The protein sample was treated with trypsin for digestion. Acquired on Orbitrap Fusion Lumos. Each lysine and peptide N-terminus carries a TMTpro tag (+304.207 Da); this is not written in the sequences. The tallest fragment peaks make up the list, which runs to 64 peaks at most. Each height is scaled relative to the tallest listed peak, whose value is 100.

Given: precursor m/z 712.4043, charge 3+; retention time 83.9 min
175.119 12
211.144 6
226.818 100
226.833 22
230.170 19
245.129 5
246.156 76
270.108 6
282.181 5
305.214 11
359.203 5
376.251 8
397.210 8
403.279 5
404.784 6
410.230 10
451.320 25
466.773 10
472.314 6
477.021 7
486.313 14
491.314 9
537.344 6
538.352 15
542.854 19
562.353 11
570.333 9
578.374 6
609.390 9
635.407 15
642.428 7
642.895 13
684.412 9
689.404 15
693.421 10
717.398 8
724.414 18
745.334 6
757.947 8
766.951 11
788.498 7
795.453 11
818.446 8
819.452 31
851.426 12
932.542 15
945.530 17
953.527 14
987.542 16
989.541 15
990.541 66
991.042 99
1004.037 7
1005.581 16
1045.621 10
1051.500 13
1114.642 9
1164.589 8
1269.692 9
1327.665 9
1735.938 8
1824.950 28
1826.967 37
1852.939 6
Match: AKYIAETFLEDAR
Probability correct: 99%
Modified residues: only the fixed ones | Matched intensity: 25% | Bond coverage: 10 of 12 | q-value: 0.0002 | Neutral mass: 2134.191 Da | Residues whose order the peaks leave open: L9-D11
Assigned peaks: y1+ 175.12 | y2+ 246.16 | tag ion 305.21 | b1+ 376.25 | b2++ 404.78 | b3++ 486.31 | b4++ 542.85 | b5++ 578.37 | b6++ 642.90 | b7-H2O++ 684.41 | b7++ 693.42 | b8-H2O++ 757.95 | b8++ 766.95 | y7+ 851.43 | b11++ 945.53 | y9+ 1051.50 | y10+ 1164.59 | y11+ 1327.67